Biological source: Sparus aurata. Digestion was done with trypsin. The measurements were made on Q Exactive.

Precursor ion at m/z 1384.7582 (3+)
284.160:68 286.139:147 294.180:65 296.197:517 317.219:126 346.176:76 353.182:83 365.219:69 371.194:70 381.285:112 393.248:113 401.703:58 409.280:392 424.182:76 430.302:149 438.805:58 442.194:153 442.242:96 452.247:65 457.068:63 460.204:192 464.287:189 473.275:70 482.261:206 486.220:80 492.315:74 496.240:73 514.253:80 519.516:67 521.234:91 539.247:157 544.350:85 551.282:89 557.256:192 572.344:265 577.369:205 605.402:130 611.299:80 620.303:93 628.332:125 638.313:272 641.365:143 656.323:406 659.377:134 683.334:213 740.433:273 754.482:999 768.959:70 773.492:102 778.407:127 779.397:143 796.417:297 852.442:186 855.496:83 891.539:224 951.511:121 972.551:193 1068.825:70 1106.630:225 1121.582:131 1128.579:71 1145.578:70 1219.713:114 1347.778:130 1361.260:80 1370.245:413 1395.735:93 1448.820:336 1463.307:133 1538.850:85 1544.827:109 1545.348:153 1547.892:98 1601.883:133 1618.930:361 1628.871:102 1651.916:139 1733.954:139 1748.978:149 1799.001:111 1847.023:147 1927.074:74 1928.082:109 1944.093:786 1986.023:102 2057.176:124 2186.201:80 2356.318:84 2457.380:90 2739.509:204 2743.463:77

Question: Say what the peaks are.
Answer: 317.219 y3; 430.302 y4; 754.482 y7; 891.539 y8; 1106.630 y10; 1219.713 y11; 1347.778 y12; 1448.820 y13; 1547.892 y14; 1618.930 y15; 1733.954 y16; 1847.023 y17; 1944.093 y18; 972.551 y18++; 2057.176 y19; 2186.201 y20; 2356.318 y22; 2457.380 y23; 2739.509 y26; 1370.245 y26++; 1463.307 y28++; 1544.827 y29++; 1748.978 y33++; 286.139 b3; 460.204 b5; 557.256 b6; 656.323 b7; 852.442 b9; 951.511 b10; 1601.883 y15-NH3; 1927.074 y18-NH3; 1361.260 y26-H2O++; 442.194 b5-H2O; 539.247 b6-H2O; 638.313 b7-H2O; 628.332 a7; 284.160 int SPV; 294.180 int PVP; 296.197 int VPV; 371.194 int SSPV; 393.248 int PVPV; 409.280 int PVVL; 492.315 int PVPVV; 572.344 int PVVLY; 605.402 int PVPVVL; 659.377 int PVVLYS; 1928.082 y18-NH3 13C

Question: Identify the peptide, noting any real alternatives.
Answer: VADSSPVPVVLYSVPANTGLELPLDAVTQLSQHPNILGLK
Confidence: 0.99
Other contenders: none

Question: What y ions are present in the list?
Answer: y3, y4, y7, y8, y10, y11, y12, y13, y14, y15, y16, y17, y18, y19, y20, y22, y23, y26, y28, y29 and y33.